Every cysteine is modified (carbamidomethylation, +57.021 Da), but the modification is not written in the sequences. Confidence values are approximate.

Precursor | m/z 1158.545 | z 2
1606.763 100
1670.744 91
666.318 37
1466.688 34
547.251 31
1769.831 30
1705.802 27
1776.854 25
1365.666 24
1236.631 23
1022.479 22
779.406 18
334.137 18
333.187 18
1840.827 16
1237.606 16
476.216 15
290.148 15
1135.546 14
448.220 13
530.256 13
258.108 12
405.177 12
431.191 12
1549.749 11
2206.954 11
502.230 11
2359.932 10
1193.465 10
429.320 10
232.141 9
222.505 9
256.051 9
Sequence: AGEFAAVGM[Oxidation]TETLNELGFETGR (near certain)
Modifications: oxidation on M9; Monoisotopic mass: 2315.0740 Da; Backbone bonds with an ion: 13 of 21; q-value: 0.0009; From protein: tRNA uridine 5-carboxymethylaminomethyl modification enzyme MnmG (mnmG, B1XJY4); Protein positions: 181-202
What each peak is:
1606.763 100 <y15-CH4SO>
1670.744 91 <y15>
666.318 37 <y6>
1466.688 34 <y13>
547.251 31 <b6>
1769.831 30 <y16>
1705.802 27 <unassigned>
1776.854 25 <unassigned>
1365.666 24 <y12>
1236.631 23 <y11>
1022.479 22 <y9>
779.406 18 <y7>
334.137 18 <int(GEF)>
333.187 18 <y3>
1840.827 16 <unassigned>
1237.606 16 <unassigned>
476.216 15 <b5>
290.148 15 <int(FAA)>
1135.546 14 <unassigned>
448.220 13 <a5>
530.256 13 <unassigned>
258.108 12 <b3>
405.177 12 <b4>
431.191 12 <unassigned>
1549.749 11 <y14-CH4SO>
2206.954 11 <unassigned>
502.230 11 <unassigned>
2359.932 10 <unassigned>
1193.465 10 <unassigned>
429.320 10 <unassigned>
232.141 9 <y2>
222.505 9 <unassigned>
256.051 9 <unassigned>

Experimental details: Organisms in this study: Synechococcus sp. and Picosynechococcus sp. PCC 7002. The peptides come from proteins digested with trypsin. Acquisition instrument: Q Exactive HF-X. The peak lists were processed by MaxQuant, which moves fragments of known charge to their 1+ m/z.